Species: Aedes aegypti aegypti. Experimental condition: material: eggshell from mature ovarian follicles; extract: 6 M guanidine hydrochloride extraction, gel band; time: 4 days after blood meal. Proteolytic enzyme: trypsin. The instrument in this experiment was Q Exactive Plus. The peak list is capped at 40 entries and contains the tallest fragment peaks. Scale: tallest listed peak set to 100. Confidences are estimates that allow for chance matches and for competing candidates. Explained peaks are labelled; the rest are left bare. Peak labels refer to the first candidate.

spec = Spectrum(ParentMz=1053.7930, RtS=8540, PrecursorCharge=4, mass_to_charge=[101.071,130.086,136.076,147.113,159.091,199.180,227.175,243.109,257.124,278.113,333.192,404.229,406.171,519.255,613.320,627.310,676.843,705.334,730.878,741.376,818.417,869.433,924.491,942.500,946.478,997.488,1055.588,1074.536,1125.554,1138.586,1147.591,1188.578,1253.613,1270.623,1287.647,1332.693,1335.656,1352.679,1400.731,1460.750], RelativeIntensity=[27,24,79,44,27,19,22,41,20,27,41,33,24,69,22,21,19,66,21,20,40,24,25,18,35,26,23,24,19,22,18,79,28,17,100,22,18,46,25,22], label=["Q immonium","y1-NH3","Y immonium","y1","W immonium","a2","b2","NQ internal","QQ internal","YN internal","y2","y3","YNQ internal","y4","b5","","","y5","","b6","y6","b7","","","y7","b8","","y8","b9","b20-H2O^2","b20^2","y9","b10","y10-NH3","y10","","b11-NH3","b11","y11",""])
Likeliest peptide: LLEQEQQQQQVPAPHPIDLTIYNQIVNQQLWDAWK
Confidence: 99%
Modifications: none; Chemical formula: C191H291N51O57; Calculated monoisotopic mass: 4211.1440 Da; Error: -0.3 ppm; Intensity explained: 87%; Bonds covered: 20 of 34; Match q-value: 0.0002